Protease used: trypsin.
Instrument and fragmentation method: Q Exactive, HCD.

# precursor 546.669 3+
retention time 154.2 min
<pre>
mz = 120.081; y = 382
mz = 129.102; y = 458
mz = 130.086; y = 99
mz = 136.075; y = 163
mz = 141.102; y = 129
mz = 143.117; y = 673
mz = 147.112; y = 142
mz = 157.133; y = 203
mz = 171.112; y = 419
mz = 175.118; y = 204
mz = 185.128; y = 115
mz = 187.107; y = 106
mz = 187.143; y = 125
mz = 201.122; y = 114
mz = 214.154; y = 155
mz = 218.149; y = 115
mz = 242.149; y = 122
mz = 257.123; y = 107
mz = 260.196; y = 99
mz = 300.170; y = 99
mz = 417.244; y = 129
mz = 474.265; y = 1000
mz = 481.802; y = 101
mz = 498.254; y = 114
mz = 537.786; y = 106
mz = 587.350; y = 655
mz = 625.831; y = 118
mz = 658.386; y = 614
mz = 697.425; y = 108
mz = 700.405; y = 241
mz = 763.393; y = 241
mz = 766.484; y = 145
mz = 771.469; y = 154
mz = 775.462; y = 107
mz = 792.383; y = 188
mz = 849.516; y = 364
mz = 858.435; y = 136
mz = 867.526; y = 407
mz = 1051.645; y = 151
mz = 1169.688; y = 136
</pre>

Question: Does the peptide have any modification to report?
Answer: No, none to report.

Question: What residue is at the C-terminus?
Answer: Lysine, i.e. K.

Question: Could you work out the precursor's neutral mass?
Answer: In daltons, 1636.985, from (m/z − 1.00728) × 3.

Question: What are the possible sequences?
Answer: {"AVGLKPSLTLAIGAQAK": 0.99}

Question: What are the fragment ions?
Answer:
y(1): 147.11
y(2): 218.15
y(4): 417.24
y(5): 474.27
y(6): 587.35
y(7): 658.39
y(8): 771.47
y(12): 1169.69
b(2): 171.11
b(8): 766.48
b(9): 867.53
b(11): 1051.65
y(1)-H2O: 129.10
y(1)-NH3: 130.09
y(2)-NH3: 201.12
y(14)-NH3++: 697.43
y(16)-NH3++: 775.46
b(9)-H2O: 849.52
b(10)-H2O++: 481.80
a(2): 143.12
int. LA-CO: 157.13
int. LA: 185.13
int. AIG: 242.15
int. GAQ: 257.12

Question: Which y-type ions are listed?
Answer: y1, y2, y4, y5, y6, y7, y8 and y12.

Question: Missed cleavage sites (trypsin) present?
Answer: There are none.

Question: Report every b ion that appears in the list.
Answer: b2, b8, b9 and b11.

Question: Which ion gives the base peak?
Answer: The peak at m/z 474.265 belongs to y(5), i.e. the last 5 residues (GAQAK), charge 1+.